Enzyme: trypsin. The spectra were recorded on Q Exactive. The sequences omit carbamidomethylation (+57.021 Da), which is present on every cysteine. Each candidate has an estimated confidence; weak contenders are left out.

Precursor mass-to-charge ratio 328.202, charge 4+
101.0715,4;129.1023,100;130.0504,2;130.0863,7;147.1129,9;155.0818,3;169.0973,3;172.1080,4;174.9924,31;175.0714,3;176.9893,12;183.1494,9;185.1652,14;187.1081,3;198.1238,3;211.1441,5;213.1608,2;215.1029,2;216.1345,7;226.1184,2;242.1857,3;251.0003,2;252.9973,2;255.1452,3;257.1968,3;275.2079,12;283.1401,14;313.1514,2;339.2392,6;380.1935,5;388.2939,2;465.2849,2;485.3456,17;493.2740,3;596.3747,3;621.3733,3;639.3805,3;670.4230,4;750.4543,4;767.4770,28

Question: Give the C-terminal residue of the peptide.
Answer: K = lysine.

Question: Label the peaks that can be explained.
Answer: {"147.1129": "y1", "275.2079": "y2", "388.2939": "y3", "485.3456": "y4", "670.4230": "y6", "767.4770": "y7", "213.1608": "b2", "129.1023": "y1-H2O", "130.0863": "y1-NH3", "257.1968": "y2-H2O", "596.3747": "y5-NH3", "750.4543": "y7-NH3", "185.1652": "a2", "283.1401": "int PGQ", "339.2392": "int PIK", "380.1935": "int PGQP", "493.2740": "int PGQPI", "621.3733": "int PGQPIK", "101.0715": "imm. Q"}

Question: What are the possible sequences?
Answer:
  LVDSKPGQPIKK [99%]

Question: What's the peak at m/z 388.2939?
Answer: m/z 388.2939 is y3: the last 3 residues (IKK), charge 1+.

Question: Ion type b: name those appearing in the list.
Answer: b2.

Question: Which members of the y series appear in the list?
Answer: y1, y2, y3, y4, y6 and y7.

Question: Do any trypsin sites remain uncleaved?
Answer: 1 missed: after K11.